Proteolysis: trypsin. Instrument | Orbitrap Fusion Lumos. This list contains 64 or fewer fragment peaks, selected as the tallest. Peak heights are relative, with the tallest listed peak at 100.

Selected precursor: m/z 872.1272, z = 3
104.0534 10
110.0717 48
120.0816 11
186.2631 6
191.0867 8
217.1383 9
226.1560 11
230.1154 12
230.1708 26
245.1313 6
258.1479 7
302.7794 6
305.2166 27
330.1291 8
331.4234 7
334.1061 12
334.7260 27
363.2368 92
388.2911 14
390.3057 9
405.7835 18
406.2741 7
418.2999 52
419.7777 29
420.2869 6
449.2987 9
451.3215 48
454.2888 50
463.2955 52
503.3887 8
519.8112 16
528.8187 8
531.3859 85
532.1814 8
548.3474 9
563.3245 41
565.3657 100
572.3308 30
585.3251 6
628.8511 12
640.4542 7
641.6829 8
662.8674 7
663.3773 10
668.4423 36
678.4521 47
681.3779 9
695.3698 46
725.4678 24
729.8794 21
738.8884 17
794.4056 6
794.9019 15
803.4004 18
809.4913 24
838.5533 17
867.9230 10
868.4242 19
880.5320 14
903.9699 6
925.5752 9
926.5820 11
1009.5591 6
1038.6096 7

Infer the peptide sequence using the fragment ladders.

The precursor appears at m/z 872.1272 with charge 3+; its neutral mass is 2613.360 Da.

Beginning at water plus a proton (19.018), read the y ions from the C-terminus:
y1 451.3215: +432.3037 = K(+304.21)
y2 565.3657: +114.0442 = N
y3 678.4521: +113.0864 = L/I
y4 809.4913: +131.0392 = M
y5 880.5320: +71.0407 = A
y6 1009.5591: +129.0271 = E
Intact peptide (MH+) less the final y ion: 1604.81 = a gap that this step does not resolve

Take a proton (1.007) as the start and read the b series from the N-terminus:
b1 418.2999: +417.2926 = L/I with the terminal +304.21
b2 531.3859: +113.0860 = L/I
b3 668.4423: +137.0564 = H
b4 725.4678: +57.0255 = G
b5 838.5533: +113.0855 = L/I
b6 925.5752: +87.0219 = S

Joining the ladders at b 925.5752 and y 1009.5591: 680.24 = a gap that this step does not resolve

That gives (tmtpro)-LLHGLS(680.24 Da)EAMLNK(tmtpro); these steps do not settle the rest. Any L could be I.

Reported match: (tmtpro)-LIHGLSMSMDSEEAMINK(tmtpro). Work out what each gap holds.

680.24 Da is MSMDSE, whose residues add up to 680.215.
Total: 2613.346 Da calculated, 2613.360 Da from the precursor.

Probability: 0.99
Labelled peaks:
ion	m/z
immonium M	104.0534
immonium H	110.0717
MI-CO internal	217.1383
MI internal	245.1313
GLS internal	258.1479
tag ion	305.2166
EEA internal	330.1291
SMD internal	334.1061
b(3)++	334.7260
b(4)++	363.2368
a(1)+	390.3057
b(1)+	418.2999
b(5)++	419.7777
y(1)+	451.3215
b(6)-H2O++	454.2888
b(6)++	463.2955
a(2)+	503.3887
b(7)-H2O++	519.8112
b(7)++	528.8187
b(2)+	531.3859
b(8)-H2O++	563.3245
y(2)+	565.3657
b(8)++	572.3308
b(9)-H2O++	628.8511
a(3)+	640.4542
b(3)+	668.4423
y(3)+	678.4521
b(10)++	695.3698
b(4)+	725.4678
b(11)-H2O++	729.8794
b(11)++	738.8884
b(12)-H2O++	794.4056
b(12)++	803.4004
y(4)+	809.4913
b(5)+	838.5533
b(13)++	867.9230
b(13)++ isotope	868.4242
y(5)+	880.5320
b(6)+	925.5752
y(6)+	1009.5591
b(7)-H2O+	1038.6096